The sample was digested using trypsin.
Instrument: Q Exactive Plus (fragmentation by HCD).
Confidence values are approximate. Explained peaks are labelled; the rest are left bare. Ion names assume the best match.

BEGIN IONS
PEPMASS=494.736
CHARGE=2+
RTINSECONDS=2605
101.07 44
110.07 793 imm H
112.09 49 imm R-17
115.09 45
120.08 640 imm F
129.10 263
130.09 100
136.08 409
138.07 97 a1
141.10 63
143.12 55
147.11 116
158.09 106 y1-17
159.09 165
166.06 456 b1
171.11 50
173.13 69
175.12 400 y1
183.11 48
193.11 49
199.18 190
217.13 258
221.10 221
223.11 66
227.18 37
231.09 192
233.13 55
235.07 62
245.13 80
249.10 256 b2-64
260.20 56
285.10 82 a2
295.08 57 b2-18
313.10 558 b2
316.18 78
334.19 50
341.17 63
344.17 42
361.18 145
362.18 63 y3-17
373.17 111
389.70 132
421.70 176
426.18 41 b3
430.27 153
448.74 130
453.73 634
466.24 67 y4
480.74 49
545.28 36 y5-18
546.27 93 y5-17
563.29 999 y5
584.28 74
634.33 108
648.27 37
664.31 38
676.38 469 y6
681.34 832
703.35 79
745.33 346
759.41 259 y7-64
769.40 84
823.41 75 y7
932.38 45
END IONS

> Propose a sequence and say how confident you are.
  [+27.9949]-HM[+15.9949]LPSGFR (90%)

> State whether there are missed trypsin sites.
No, none.

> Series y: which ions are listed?
y1, y4, y5, y6 and y7.

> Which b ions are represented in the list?
b1, b2 and b3.